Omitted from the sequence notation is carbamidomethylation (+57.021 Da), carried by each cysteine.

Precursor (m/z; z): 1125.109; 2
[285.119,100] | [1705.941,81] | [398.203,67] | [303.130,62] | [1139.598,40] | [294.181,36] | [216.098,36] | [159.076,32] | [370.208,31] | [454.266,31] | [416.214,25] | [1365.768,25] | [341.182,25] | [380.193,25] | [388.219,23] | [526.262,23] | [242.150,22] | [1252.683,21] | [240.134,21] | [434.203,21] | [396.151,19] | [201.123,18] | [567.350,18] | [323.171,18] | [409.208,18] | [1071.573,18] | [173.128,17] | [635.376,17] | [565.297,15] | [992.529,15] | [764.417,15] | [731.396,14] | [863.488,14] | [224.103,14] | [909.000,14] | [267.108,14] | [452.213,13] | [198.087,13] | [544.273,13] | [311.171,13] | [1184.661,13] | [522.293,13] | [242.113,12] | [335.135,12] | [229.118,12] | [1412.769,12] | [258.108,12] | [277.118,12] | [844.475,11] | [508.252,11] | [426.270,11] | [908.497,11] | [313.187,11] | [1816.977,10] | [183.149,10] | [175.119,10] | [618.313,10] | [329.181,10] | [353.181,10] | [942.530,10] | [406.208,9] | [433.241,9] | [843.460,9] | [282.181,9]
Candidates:
- SAGSIQPGSVLIFEVELLDFK (near certain)
Modifications: none
Theoretical neutral mass: 2248.1991 Da
Matched intensity: 71%
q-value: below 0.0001
Taxon: Aliivibrio salmonicida
Fragment annotation: 159.076 = b2; 173.128 = internal SI-28; 198.087 = b3-18; 201.123 = internal SI; 216.098 = b3; 224.103 = internal PGS-18; 229.118 = internal EV; 242.113 = internal PGS; 242.150 = internal IQ; 277.118 = internal FE; 285.119 = b4-18; 294.181 = y2; 303.130 = b4; 311.171 = internal SIQ-18; 329.181 = internal SIQ; 341.182 = internal PGSV; 388.219 = a5; 398.203 = b5-18; 409.208 = y3; 416.214 = b5; 454.266 = internal PGSVL; 522.293 = y4; 526.262 = b6-18; 544.273 = b6; 567.350 = internal PGSVLI; 635.376 = y5; 764.417 = y6; 844.475 = y15-18(2+); 863.488 = y7; 908.497 = y16-18(2+); 909.000 = y16-18(2+)+i; 992.529 = y8; 1139.598 = y9; 1252.683 = y10; 1365.768 = y11; 1705.941 = y15; 1816.977 = y16-17

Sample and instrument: The sample comes from Aliivibrio salmonicida LFI1238. The sample: strain: LFI1238; medium: minimal medium with 1% beta-chitin as sole carbon source; time: mid-exponential phase. Proteins were digested with trypsin. Note that the data were acquired on Q Exactive with HCD fragmentation.